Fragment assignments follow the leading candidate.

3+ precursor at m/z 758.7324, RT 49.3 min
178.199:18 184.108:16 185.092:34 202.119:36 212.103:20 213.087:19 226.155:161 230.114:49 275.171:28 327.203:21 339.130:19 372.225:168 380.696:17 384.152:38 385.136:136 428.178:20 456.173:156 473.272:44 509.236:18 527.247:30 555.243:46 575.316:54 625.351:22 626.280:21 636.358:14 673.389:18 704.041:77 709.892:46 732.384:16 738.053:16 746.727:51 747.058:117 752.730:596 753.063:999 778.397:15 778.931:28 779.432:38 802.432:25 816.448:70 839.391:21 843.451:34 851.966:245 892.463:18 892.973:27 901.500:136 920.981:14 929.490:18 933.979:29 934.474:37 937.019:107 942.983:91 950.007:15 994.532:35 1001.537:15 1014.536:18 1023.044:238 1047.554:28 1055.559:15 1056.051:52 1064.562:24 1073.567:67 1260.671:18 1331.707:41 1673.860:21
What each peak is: y2 +KQ (275.171) | y3 +P (372.225) | y4 +T (473.272) | y6 +TV (673.389) | y7 +E (802.432) | y11^2+ (636.358) | y12^2+ +F (709.892) | y14^2+ +NV (816.448) | y15^2+ +A (851.966) | y16^2+ +V (901.500) | y17^2+ +A (937.019) | y18^2+ +D (994.532) | y19^2+ +G (1023.044) | y20^2+ +T (1073.567) | b2 +QT (230.114) | b20^2+ (1064.562) | y15-17^2+ (843.451) | y19-17^2+ (1014.536) | b2-18 (212.103) | b2-17 (213.087) | b4-18 (384.152) | b4-17 (385.136) | b5-17 (456.173) | b6-17 (555.243) | b7-17 (626.280) | b9-17 (839.391) | b17-18^2+ (892.463) | b18-18^2+ (942.983) | b20-18^2+ (1055.559) | b20-17^2+ (1056.051) | a2 (202.119) | precursor-18^3+ (752.730) | precursor-17^3+ (753.063) | internal-PK (226.155) | internal-TPK (327.203) | b17-18^2+ 13C (892.973)
Possible identities: {"QTGDAVANVFNRAKETVTPKQ": "99%"}
Chemical formula: C97H160N30O33 | Monoisotopic mass: 2273.1764 Da | Precursor mass error: -0.5 ppm | Matched intensity: 82% | Cleavages seen: 15 of 20 | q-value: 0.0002 | Protein's organism: Physcomitrium patens | Precursor neutral mass: 2273.175 Da

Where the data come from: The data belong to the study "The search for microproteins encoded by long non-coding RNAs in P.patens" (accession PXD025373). The sample under study is from Physcomitrium patens. Sample details: material: gametophore; extract: endogenous peptides. Measurement was carried out with no protease digestion. Instrument: Q Exactive HF, HCD.